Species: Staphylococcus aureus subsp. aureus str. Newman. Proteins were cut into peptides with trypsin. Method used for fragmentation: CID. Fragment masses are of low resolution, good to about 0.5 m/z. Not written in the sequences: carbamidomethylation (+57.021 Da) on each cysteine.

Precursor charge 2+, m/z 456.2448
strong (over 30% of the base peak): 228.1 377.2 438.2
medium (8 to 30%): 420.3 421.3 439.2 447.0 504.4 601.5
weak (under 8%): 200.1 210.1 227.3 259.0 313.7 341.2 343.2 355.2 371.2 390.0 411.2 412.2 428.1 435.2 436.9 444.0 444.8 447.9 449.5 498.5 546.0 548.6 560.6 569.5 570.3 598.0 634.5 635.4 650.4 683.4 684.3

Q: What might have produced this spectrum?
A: NLPLPDDK
Confidence in the match: 0.85
Next best: none close

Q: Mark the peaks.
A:
m/z 200.1: a2+
m/z 210.1: b2-H2O+
m/z 228.1: b2+
m/z 377.2: y3+
m/z 420.3: b4-H2O+
m/z 421.3: b4-NH3+
m/z 438.2: b4+
m/z 439.2: b4+ isotope
m/z 447.0: p-H2O++
m/z 570.3: y5-NH3+
m/z 650.4: b6+